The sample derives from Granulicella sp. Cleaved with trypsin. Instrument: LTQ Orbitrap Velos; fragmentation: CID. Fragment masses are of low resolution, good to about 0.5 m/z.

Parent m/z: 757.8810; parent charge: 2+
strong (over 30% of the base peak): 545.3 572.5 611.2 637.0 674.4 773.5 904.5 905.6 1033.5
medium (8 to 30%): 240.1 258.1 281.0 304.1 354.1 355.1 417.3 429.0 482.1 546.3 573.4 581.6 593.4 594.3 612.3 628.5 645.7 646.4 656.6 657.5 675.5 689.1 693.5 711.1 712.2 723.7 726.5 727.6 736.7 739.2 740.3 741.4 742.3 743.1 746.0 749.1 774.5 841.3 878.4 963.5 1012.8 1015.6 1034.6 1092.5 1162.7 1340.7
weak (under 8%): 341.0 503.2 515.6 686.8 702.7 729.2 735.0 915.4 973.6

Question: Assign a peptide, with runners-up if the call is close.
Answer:
* [-17.0265]-QIEQEMVEKLER 0.99

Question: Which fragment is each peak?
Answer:
304.1 y2
417.3 y3
545.3 y4
674.4 y5
773.5 y6
904.5 y7
1033.5 y8
581.6 y9^2
702.7 y11^2
354.1 b3
482.1 b4
611.2 b5
742.3 b6
841.3 b7
1340.7 b11
637.0 y10-18^2
749.1 p-18^2
546.3 y4 M+1
612.3 b5 M+1
675.5 y5 M+1
774.5 y6 M+1
905.6 y7 M+1
1034.6 y8 M+1

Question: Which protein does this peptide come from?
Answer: DNA-directed RNA polymerase subunit beta (rpoB, A0A4Q0T5U3, Granulicella sibirica), residues 1061 to 1072.

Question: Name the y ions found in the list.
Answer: y2, y3, y4, y5, y6, y7, y8, y9 and y11.

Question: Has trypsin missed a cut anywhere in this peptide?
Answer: After K9; 1 in total.